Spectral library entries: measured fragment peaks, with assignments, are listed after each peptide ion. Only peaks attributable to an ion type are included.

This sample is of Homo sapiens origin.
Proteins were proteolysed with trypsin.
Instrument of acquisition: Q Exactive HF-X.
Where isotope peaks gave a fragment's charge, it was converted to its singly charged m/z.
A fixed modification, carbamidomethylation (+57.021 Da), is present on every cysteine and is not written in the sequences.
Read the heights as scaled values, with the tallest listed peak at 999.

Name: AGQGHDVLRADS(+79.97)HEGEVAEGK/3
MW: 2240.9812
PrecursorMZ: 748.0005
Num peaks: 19
204.135 999 y2
315.167 168 y3-H2O
333.179 280 y3
404.214 237 y4
560.785 235 b11++
663.823 214 b13-H3PO4++
689.346 287 y7
742.326 198 prec-NH3+++
915.948 253 y17-H3PO4++
944.460 340 y18-H3PO4++
955.432 209 y9
999.463 219 b20-H3PO4++
1120.551 226 b11
1641.741 724 b16-H3PO4
1693.810 383 y16-H3PO4
1740.801 662 b17-H3PO4
1811.850 736 b18-H3PO4
1887.897 316 y18-H3PO4
1940.891 841 b19-H3PO4
Assignment confidence: 0.99

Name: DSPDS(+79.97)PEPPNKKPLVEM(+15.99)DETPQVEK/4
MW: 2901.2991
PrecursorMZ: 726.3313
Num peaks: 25
203.067 229 b2
258.145 122 y2-H2O
276.156 122 y2
282.110 197 b3-H2O
375.224 111 y3
380.087 290 int. PDS(+79.97)
600.336 917 y5
606.181 498 int. PDS(+79.97)PE
701.391 457 y6
830.422 360 y7
900.760 259 y23+++
945.457 394 y8
1048.048 281 y18++
1092.483 248 y9
1221.539 100 y10
1530.749 119 y13
2031.077 248 y18-CH4SO
2078.079 295 y18-NH3
2095.077 999 y18
2321.179 200 y20
2390.204 358 y21-H3PO4
2505.222 326 y22-H3PO4
2602.277 325 y23-H3PO4
2682.242 172 y23-H2O
2700.252 678 y23
Assignment confidence: 0.85
Could also be: DS(+79.97)PDSPEPPNKKPLVEM(+15.99)DETPQVEK, probability 0.10

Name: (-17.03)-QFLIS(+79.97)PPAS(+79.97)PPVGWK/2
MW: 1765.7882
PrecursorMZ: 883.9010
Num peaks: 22
333.193 62 y2
344.198 59 a3
372.192 171 b3
390.214 242 y3
433.146 24 int. S(+79.97)PPA
509.282 99 y10-H3PO4++
537.284 29 int. PPVGW
554.298 133 b5-H3PO4
586.333 78 y5
651.352 324 b6-H3PO4
683.389 999 y6
752.409 170 y7-H3PO4
819.441 60 b8-H3PO4
823.444 99 y8-H3PO4
850.389 80 y7
920.502 460 y9-H3PO4
1017.553 226 y10-H3PO4
1018.479 436 y9
1097.530 36 y10-H2O
1115.532 731 y10
1184.553 231 y11-H3PO4
1297.641 264 y12-H3PO4
Assignment confidence: 0.99